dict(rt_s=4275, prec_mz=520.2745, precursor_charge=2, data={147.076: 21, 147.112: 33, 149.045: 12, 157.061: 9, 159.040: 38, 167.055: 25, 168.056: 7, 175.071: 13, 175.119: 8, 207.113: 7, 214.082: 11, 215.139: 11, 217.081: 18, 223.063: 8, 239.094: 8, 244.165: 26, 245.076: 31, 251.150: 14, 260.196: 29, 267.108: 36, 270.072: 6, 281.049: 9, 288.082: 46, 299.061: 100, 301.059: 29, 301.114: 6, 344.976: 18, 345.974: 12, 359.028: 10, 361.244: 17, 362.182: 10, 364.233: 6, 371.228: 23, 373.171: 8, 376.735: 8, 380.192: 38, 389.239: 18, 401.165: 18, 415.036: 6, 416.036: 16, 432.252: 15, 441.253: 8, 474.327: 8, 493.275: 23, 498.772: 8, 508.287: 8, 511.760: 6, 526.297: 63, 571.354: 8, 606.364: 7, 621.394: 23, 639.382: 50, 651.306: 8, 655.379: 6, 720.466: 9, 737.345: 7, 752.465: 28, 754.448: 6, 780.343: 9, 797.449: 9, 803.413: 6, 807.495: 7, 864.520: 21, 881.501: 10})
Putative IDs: {"[+43.0058]-DELIHELK": "highly likely, 85%"}
Modified residues: carbamylation on the N-terminus | Calculated monoisotopic mass: 1038.5346 Da | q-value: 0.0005 | Observed mass: 1038.534 Da | Order not shown by the fragments: none
What each peak is: 526.297 = y4, 639.382 = y5, 288.082 = b2, 159.040 = b1, 380.192 = int IHE, 147.112 = y1, 260.196 = y2, 752.465 = y6, 371.228 = y3-H2O, 493.275 = int ELIH, 389.239 = y3, 401.165 = b3, 432.252 = y7-H2O^2, 881.501 = y7, 362.182 = int IHE-H2O, 780.343 = b6, 508.287 = y4-H2O, 373.171 = a3, 651.306 = b5, 376.735 = y6^2, 441.253 = y7^2, 511.760 = prec-NH3^2, 364.233 = int LIH, 270.072 = b2-H2O

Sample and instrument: Origin (species): Rattus norvegicus. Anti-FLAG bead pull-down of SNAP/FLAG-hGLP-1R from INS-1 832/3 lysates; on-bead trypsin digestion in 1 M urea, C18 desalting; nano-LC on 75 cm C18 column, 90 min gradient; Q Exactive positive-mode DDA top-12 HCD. The sample was digested using trypsin. The instrument in this experiment was Q Exactive; ions were fragmented by HCD.